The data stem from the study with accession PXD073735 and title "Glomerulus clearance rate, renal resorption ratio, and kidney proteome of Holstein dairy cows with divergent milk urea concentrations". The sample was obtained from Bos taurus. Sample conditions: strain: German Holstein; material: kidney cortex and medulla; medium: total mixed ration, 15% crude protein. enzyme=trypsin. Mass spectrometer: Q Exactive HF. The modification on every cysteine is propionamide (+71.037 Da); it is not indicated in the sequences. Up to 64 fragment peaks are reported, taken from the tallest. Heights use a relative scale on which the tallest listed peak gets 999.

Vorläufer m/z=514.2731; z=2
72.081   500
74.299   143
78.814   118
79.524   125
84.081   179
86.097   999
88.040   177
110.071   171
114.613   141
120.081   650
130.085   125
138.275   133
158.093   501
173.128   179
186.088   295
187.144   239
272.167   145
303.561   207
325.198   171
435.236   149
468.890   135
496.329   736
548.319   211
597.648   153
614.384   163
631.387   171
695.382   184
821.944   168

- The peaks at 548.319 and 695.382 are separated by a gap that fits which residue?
  The step is 147.063; phenylalanine (F) has residue mass 147.068 and matches it.

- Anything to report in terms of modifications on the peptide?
  Yes. To be listed: oxidation on M7.

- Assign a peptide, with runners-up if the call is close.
  NAFFLLM[+15.9949]R - 99%

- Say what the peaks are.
  86.10 = imm. L/I; 120.08 = imm. F; 158.09 = a2; 186.09 = b2; 548.32 = y4; 695.38 = y5; 435.24 = y3

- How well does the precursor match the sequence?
  Error -0.4 ppm vs. calculated m/z 514.2733.

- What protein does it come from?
  Choline transporter-like protein 2 (SLC44A2, A5D7H3), residues 579 to 586.

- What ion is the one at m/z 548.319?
  The signal at m/z 548.319 corresponds to y4, namely the last 4 residues (LLMR), charge 1+.